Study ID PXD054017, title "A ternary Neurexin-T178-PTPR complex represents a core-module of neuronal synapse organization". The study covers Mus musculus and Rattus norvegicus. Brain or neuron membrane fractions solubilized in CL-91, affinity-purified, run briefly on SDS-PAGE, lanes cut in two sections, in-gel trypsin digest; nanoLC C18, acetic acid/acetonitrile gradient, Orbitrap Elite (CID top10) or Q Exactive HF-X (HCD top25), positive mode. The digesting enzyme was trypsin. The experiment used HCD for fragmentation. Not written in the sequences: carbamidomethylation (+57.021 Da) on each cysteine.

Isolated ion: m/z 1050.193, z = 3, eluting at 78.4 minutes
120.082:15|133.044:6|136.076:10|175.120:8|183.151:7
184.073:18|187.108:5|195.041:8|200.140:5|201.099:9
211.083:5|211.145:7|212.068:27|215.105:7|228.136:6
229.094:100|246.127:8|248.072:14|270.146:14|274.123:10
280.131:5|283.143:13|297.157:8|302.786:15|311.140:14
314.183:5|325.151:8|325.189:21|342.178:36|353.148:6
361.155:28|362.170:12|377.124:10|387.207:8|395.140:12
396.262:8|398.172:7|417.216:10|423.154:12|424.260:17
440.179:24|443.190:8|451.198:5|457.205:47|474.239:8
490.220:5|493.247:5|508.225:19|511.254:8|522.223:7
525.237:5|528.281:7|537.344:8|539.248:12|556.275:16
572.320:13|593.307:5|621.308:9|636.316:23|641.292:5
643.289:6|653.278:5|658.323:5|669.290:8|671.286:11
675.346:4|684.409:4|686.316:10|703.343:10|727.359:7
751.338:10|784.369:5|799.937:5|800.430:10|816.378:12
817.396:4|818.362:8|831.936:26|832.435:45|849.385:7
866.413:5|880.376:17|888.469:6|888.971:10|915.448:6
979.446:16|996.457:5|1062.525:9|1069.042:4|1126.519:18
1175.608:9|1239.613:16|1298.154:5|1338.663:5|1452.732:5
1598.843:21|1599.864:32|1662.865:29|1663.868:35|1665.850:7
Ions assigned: {"229.094": "b2", "457.205": "b4", "832.435": "y14++ 13C", "342.178": "b3", "1663.868": "y14 13C", "1662.865": "y14", "361.155": "internal-SCL", "212.068": "b2-NH3", "831.936": "y14++", "440.179": "b4-NH3", "636.316": "y5", "325.189": "internal-PLN", "508.225": "internal-FSCL", "1126.519": "y9", "880.376": "y7", "424.260": "internal-PLNV", "556.275": "b5", "979.446": "y8", "1239.613": "y10", "120.082": "imm F", "248.072": "internal-SC", "311.140": "internal-FY", "283.143": "internal-FY-CO", "572.320": "y5-CH4SO", "539.248": "b5-NH3", "362.170": "internal-DVF", "395.140": "internal-FSC", "888.971": "y15++ 13C", "274.123": "internal-CL", "686.316": "b6-NH3", "703.343": "b6", "136.076": "imm Y", "751.338": "y6", "1062.525": "y9-CH4SO", "1175.608": "y10-CH4SO", "201.099": "a2", "246.127": "internal-CL-CO", "474.239": "internal-SCLI", "175.120": "y1", "537.344": "internal-PLNVL", "325.151": "b3-NH3", "387.207": "internal-CLI", "215.105": "internal-DV", "398.172": "internal-YFS", "183.151": "internal-IP-CO", "849.385": "b7-NH3", "211.145": "internal-IP", "528.281": "a5", "228.136": "internal-NI", "888.469": "y15++", "133.044": "imm C(cam)", "187.108": "internal-DV-CO", "200.140": "internal-NI-CO", "314.183": "a3", "996.457": "b8-NH3", "799.937": "y14-CH4SO++", "1338.663": "y11", "1452.732": "y12", "866.413": "b7", "211.083": "b2-H2O", "451.198": "y3", "525.237": "internal-DVFY", "490.220": "y8++", "684.409": "internal-PLNVLF", "675.346": "a6"}
Best match: NNIDVFYFSCLIPLNVLFVEDGKM[Oxidation]ER
Estimated probability: 99%
Mods: oxidation on M24
Formula: C143H218N34O42S2
Calculated mass: 3147.5409 Da
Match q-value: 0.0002
Neutral mass: 3147.557 Da
Order not shown by the fragments: F8-L11, P13-L14, G22-K23, M24-E25